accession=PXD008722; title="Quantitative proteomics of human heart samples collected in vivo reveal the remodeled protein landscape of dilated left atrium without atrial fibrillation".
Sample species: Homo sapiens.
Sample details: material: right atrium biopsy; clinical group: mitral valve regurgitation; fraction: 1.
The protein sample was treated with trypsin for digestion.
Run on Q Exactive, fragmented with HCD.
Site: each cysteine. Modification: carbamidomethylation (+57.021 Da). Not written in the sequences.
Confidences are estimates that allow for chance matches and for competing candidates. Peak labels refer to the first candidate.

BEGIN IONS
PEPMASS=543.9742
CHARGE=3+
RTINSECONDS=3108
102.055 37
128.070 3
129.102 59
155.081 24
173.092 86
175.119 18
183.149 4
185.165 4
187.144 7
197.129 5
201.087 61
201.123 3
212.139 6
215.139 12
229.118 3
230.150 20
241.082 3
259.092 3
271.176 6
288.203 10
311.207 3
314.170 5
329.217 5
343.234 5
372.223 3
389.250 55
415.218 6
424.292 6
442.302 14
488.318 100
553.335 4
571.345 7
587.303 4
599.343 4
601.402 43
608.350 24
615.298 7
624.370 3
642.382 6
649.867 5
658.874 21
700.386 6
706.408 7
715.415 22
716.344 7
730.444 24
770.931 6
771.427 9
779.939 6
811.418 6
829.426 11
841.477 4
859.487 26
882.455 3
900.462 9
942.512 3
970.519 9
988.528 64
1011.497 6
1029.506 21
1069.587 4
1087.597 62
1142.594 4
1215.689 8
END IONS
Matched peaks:
m/z 488.318: y4
m/z 173.092: a2
m/z 988.528: y8
m/z 1087.597: y9
m/z 201.087: b2
m/z 389.250: y3
m/z 601.402: y5
m/z 102.055: imm(E)
m/z 859.487: y7
m/z 730.444: y6
m/z 608.350: y10++
m/z 715.415: y12++
m/z 1029.506: b9
m/z 658.874: y11++
m/z 230.150: internal TK
m/z 175.119: y1
m/z 442.302: internal LTKV
m/z 215.139: internal LT
m/z 288.203: y2
m/z 970.519: y8-H2O
m/z 771.427: b7
m/z 900.462: b8
m/z 1215.689: y10
m/z 706.408: y12-H2O++
m/z 187.144: internal LT-CO
m/z 770.931: y13-H2O++
m/z 642.382: b6
m/z 1011.497: b9-H2O
m/z 212.139: internal TK-H2O
m/z 779.939: y13++
m/z 415.218: b4
m/z 271.176: y2-NH3
m/z 329.217: internal TKV
m/z 343.234: internal LTK
m/z 314.170: b3
m/z 197.129: internal LT-H2O
m/z 649.867: y11-H2O++
m/z 1142.594: b10
m/z 1069.587: y9-H2O
m/z 841.477: y7-H2O
m/z 599.343: y10-H2O++
m/z 259.092: internal EE
m/z 201.123: internal VT
m/z 372.223: y3-NH3
m/z 882.455: b8-H2O
m/z 229.118: internal VE
m/z 624.370: b6-H2O
m/z 311.207: internal TKV-H2O
m/z 241.082: internal EE-H2O
Sequences that fit:
1. AELTKVEEEIVTLR (near certain)
PTMs: none
Formula: C71H124N18O25
Calculated mass: 1628.8985 Da
Precursor error: +1.4 ppm
Explained intensity: 85%
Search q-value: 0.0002
From protein: Tumor protein D54 (TPD52L2, O43399)
Position in protein: 51-64
Species: Homo sapiens
Order taken from the database: none